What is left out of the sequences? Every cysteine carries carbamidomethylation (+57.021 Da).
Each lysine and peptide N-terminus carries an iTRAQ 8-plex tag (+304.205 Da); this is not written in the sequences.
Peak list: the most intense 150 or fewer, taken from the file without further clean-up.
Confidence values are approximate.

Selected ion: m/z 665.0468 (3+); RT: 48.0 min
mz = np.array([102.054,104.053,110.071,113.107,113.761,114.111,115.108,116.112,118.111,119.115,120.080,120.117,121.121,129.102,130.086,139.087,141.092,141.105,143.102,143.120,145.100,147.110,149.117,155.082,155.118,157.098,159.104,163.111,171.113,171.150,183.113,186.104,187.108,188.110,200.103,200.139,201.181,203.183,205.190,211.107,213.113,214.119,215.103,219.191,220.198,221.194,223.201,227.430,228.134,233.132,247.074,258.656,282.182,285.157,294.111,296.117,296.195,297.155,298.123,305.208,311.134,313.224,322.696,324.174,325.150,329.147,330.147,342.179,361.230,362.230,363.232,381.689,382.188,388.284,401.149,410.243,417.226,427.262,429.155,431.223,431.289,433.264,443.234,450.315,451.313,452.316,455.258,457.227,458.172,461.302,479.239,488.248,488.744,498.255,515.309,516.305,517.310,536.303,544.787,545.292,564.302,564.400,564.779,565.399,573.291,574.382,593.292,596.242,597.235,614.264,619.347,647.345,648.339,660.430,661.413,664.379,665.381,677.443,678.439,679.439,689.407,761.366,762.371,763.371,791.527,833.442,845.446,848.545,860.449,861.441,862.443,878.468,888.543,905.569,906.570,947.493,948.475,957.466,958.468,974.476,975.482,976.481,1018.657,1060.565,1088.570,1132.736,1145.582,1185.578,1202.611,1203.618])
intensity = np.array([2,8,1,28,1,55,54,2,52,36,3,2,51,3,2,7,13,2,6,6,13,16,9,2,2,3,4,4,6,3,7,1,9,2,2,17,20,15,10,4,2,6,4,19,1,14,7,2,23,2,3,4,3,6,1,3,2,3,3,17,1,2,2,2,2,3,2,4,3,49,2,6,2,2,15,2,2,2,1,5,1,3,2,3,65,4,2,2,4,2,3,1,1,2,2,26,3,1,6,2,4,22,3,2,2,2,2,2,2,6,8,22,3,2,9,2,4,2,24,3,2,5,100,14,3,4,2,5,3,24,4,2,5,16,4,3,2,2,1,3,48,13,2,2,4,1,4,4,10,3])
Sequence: GPGMDVNLGGLNLK (99%)
Modifications: only the fixed ones
Chemical formula: C73[13C]14H149N23[15N]2O25S
Monoisotopic mass: 1992.1288 Da
Mass error: -5.1 ppm
Explained intensity: 70%
Protein: AHNAK nucleoprotein (AHNAK, A0A452EQ10)
Species: Capra hircus
Order not shown by the fragments: P2-G3
Identified fragments: 104.053 -> immonium M; 113.107 -> reporter; 114.111 -> reporter; 115.108 -> reporter; 116.112 -> reporter; 118.111 -> reporter; 119.115 -> reporter; 120.117 -> reporter; 121.121 -> reporter; 155.082 -> internal-PG; 171.113 -> internal-LG; 187.108 -> internal-DV-CO; 188.110 -> internal-DV-CO isotope; 200.139 -> internal-NL-CO; 214.119 -> internal-VN; 215.103 -> internal-DV; 228.134 -> internal-NL; 247.074 -> internal-MD; 285.157 -> internal-NLG; 362.230 -> b1+; 363.232 -> b1+ isotope; 401.149 -> internal-PGMD; 431.289 -> a2+; 451.313 -> y1+; 452.316 -> y1+ isotope; 516.305 -> b3+; 517.310 -> b3+ isotope; 564.400 -> y2+; 565.399 -> y2+ isotope; 619.347 -> a4+; 647.345 -> b4+; 660.430 -> y3-H2O+; 661.413 -> y3-NH3+; 678.439 -> y3+; 679.439 -> y3+ isotope; 762.371 -> b5+; 763.371 -> b5+ isotope; 791.527 -> y4+; 833.442 -> a6+; 848.545 -> y5+; 861.441 -> b6+; 862.443 -> b6+ isotope; 888.543 -> y6-NH3+; 905.569 -> y6+; 906.570 -> y6+ isotope; 947.493 -> a7+; 957.466 -> b7-H2O+; 958.468 -> b7-H2O+ isotope; 975.482 -> b7+; 976.481 -> b7+ isotope; 1018.657 -> y7+; 1060.565 -> a8+; 1088.570 -> b8+; 1145.582 -> b9+; 1185.578 -> b10-NH3+; 1202.611 -> b10+; 1203.618 -> b10+ isotope

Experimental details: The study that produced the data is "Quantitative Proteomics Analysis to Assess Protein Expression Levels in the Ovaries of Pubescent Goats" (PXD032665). Species sampled: Capra hircus. Sample details: strain: Anhui white goat; material: ovary; itraq mix: prepubertal and pubertal ovaries. Digestion was done with trypsin. Measurements were performed with Q Exactive HF as the instrument.